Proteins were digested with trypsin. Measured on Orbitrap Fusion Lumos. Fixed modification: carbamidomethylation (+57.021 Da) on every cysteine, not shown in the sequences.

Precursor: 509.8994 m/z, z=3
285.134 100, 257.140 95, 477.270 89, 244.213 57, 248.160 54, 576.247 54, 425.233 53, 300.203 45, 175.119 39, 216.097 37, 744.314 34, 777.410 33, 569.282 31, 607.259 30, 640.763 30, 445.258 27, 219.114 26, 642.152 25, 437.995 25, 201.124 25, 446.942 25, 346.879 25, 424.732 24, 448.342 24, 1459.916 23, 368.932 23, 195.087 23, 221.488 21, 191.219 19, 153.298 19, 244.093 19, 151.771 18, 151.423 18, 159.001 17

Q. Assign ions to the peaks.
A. y2 +TK = 248.160, y5 +DDE = 607.259, y6 +H = 744.314, b2 +HF = 285.134, b5 +AVN = 569.282, b10 2+ = 576.247, b11 2+ +E = 640.763, a2 = 257.140

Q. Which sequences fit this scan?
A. HFAVNNTHDDETK (very high)

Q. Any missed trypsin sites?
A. No site was missed.

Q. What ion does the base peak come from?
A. For m/z 285.134, the assignment is b2: the first 2 residues (HF), charge 1+.

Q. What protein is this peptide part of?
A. Rho guanine nucleotide exchange factor, putative (EHI_081280, C4M5B3), residues 116 to 128.

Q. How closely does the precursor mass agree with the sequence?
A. The error is +0.9 ppm, given a calculated m/z of 509.8989.